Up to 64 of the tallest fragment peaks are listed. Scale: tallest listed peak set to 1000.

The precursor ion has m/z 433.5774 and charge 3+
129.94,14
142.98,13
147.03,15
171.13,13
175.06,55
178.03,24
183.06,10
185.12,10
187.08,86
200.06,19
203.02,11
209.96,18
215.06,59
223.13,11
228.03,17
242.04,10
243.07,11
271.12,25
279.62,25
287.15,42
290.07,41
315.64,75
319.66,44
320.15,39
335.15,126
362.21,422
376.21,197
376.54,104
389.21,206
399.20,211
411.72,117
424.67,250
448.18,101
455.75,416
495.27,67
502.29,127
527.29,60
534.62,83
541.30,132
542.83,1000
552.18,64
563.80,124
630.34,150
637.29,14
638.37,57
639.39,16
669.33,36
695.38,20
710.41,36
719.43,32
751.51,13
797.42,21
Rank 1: REAALQQLVDR
Confidence: 0.99
Monoisotopic mass: 1297.7102 Da
Precursor mass error: +0.1 ppm
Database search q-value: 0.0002
Source protein: Large ribosomal subunit protein uL1 (rplA, A0A1E7YQK7)
Location: 7-17
Species: Acidithiobacillus caldus
Precursor neutral mass: 1297.710 Da
Order not fixed by the main ion series: R1-L5
Peak assignments:
129.94,14 [?]
142.98,13 [?]
147.03,15 [?]
171.13,13 [?]
175.06,55 [y1]
178.03,24 [?]
183.06,10 [?]
185.12,10 [?]
187.08,86 [?]
200.06,19 [?]
203.02,11 [?]
209.96,18 [?]
215.06,59 [?]
223.13,11 [?]
228.03,17 [?]
242.04,10 [?]
243.07,11 [?]
271.12,25 [b5++]
279.62,25 [?]
287.15,42 [?]
290.07,41 [y2]
315.64,75 [y5++]
319.66,44 [?]
320.15,39 [?]
335.15,126 [b6++]
362.21,422 [?]
376.21,197 [?]
376.54,104 [?]
389.21,206 [y3]
399.20,211 [b7++]
411.72,117 [?]
424.67,250 [?]
448.18,101 [?]
455.75,416 [b8++]
495.27,67 [?]
502.29,127 [y4]
527.29,60 [?]
534.62,83 [?]
541.30,132 [b5]
542.83,1000 [?]
552.18,64 [?]
563.80,124 [?]
630.34,150 [y5]
637.29,14 [?]
638.37,57 [?]
639.39,16 [?]
669.33,36 [b6]
695.38,20 [?]
710.41,36 [?]
719.43,32 [?]
751.51,13 [?]
797.42,21 [b7]

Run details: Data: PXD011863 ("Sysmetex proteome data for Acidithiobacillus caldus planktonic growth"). Sample: Acidithiobacillus caldus. Experimental condition: material: planktonic cells. The digesting enzyme was trypsin. Acquisition was done on LTQ Orbitrap Elite. Fragment m/z values are accurate only to about 0.5.